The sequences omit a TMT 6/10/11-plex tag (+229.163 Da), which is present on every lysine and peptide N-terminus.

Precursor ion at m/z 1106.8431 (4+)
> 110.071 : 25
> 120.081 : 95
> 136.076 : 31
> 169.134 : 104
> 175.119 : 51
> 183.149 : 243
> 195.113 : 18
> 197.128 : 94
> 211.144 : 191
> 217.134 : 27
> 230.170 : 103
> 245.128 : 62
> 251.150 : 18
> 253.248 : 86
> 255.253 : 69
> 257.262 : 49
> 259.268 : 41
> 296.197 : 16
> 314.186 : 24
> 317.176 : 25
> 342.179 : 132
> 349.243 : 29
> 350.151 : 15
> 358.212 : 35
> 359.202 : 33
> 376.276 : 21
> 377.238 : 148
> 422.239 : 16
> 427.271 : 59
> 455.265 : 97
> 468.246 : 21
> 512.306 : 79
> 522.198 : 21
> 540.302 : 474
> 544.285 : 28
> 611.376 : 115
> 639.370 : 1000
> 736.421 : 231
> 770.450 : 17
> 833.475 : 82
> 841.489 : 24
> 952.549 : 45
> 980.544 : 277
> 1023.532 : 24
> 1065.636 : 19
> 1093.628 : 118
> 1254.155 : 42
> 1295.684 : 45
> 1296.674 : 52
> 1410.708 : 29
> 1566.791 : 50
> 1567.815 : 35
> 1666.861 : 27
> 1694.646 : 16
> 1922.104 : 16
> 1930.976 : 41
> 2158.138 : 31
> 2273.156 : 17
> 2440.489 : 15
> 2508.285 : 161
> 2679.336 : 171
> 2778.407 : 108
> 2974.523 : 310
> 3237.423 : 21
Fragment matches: 175.119 [y1] | 359.202 [y3] | 544.285 [y5] | 770.450 [y7] | 841.489 [y8] | 1295.684 [y11] | 1410.708 [y12] | 1566.791 [y13] | 2158.138 [y18] | 1254.155 [y20 2+] | 2679.336 [y22] | 2778.407 [y23] | 2974.523 [y25] | 377.238 [b1] | 540.302 [b2] | 639.370 [b3] | 736.421 [b4] | 833.475 [b5] | 980.544 [b6] | 1093.628 [b7] | 342.179 [y3-NH3] | 349.243 [a1] | 512.306 [a2] | 611.376 [a3] | 952.549 [a6] | 1065.636 [a7] | 169.134 [internal-VP-CO] | 183.149 [internal-LP-CO] | 195.113 [internal-PP] | 197.128 [internal-VP] | 211.144 [internal-LP] | 217.134 [internal-PF-CO] | 245.128 [internal-PF] | 251.150 [internal-LH] | 296.197 [internal-PVV] | 350.151 [internal-YW] | 358.212 [internal-PFL] | 455.265 [internal-PPFL] | 468.246 [internal-PVVGD] | 522.198 [internal-GDYW] | 110.071 [imm. H] | 120.081 [imm. F] | 136.076 [imm. Y] | 230.170 [intact tag]
First choice: FYVPPFLPIFPVVGDYWILHLDRDYQYALIGQPSR
Est. probability: 99%
Other contenders: n/a
Share of listed intensity explained: 86% | Bond coverage: 20 of 34 | Species: Pisum sativum | Precursor neutral mass: 4423.343 Da | Order not shown by the fragments: P8-F10, P11-V12, G14-D15, Y16-W17, I18-D22, Y25-Y27, G31-Q32, P33-S34

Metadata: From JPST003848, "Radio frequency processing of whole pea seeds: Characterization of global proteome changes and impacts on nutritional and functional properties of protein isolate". The specimen is from Lathyrus oleraceus subsp. oleraceus. The sample: material: seed protein isolate. The proteins underwent trypsin digestion. Acquisition instrument: Q Exactive.